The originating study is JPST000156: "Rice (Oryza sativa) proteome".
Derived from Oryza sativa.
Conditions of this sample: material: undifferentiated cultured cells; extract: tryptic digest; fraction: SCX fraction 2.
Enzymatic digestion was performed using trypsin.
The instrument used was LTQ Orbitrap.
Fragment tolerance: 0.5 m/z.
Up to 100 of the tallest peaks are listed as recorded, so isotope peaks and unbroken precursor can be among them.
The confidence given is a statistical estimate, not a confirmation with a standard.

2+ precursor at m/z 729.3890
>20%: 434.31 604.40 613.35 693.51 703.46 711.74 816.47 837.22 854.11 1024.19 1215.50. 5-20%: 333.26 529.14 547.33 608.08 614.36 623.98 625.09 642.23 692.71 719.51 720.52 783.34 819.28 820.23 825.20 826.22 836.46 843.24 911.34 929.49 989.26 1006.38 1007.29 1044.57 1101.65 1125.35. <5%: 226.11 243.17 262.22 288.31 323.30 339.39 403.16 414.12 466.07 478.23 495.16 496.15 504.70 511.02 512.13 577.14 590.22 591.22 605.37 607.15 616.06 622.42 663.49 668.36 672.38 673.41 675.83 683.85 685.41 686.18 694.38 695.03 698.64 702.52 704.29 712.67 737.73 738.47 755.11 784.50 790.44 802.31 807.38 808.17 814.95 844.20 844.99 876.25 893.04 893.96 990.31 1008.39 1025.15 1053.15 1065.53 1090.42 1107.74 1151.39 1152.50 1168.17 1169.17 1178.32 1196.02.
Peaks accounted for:
262.22 → y2
333.26 → y3
434.31 → y4
547.33 → y5
604.40 → y6
703.46 → y7
816.47 → y8
929.49 → y9
1044.57 → y10
1101.65 → y11
1215.50 → y12
243.17 → b2
414.12 → b4
529.14 → b5
642.23 → b6
685.41 → y7-H2O
226.11 → b2-NH3
512.13 → b5-NH3
625.09 → b6-NH3
836.46 → b8-H2O
837.22 → b8-NH3
1006.38 → b10-H2O
605.37 → y6 iso1
704.29 → y7 iso1
Likeliest peptide: NQNGDLLVGITASR (prob. 99%)
Modifications: none; Calculated mass: 1456.7634 Da; Error: +0.0 ppm; Cleavages seen: 11 of 13; Organism: Oryza sativa; Observed mass: 1456.763 Da; Residues whose order the peaks leave open: N1-Q2, S13-R14